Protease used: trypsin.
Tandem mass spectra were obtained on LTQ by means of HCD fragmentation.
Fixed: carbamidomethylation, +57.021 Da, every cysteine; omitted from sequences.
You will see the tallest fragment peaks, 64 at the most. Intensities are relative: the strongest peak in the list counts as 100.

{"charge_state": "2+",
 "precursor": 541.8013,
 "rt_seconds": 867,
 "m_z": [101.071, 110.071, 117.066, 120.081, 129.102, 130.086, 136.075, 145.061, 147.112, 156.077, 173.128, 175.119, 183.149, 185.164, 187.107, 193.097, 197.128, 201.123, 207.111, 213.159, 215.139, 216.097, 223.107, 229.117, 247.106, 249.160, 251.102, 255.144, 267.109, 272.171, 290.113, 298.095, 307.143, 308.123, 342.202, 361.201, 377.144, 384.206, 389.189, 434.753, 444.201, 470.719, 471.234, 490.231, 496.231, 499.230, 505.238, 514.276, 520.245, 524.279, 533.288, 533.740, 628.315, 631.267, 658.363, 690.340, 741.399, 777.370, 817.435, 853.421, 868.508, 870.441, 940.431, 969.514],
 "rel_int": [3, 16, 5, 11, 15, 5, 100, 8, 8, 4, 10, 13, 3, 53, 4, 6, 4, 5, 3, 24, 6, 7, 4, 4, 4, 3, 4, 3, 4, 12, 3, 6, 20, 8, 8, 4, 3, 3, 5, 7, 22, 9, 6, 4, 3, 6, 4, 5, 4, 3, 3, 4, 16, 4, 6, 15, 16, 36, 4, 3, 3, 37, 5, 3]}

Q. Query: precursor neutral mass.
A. The calculation (m/z − 1.00728) × 2 returns 1081.588 Da.

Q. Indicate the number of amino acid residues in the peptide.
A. Its length is 9 residues.

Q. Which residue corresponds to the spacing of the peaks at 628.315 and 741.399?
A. With a residue mass of 113.084, leucine or isoleucine (L/I) matches the gap of 113.084.

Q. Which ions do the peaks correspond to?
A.
ion	m/z
imm. Q	101.071
y1	175.119
a2	185.164
b2	213.159
y2-NH3	255.144
y2	272.171
b3	342.202
y4	514.276
precursor-NH3++	533.288
y5	628.315
y6	741.399
y7-NH3	853.421
y7	870.441
y8	969.514

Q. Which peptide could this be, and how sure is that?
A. {"LVEINNQPR": "99%"}
Likely co-fragmented peptide: SGYSFVHCK (2+), giving b2 145.061, y1 147.112, y2 307.143, b3 308.123, y3 444.201, y5 690.340, y6 777.370, y7 940.431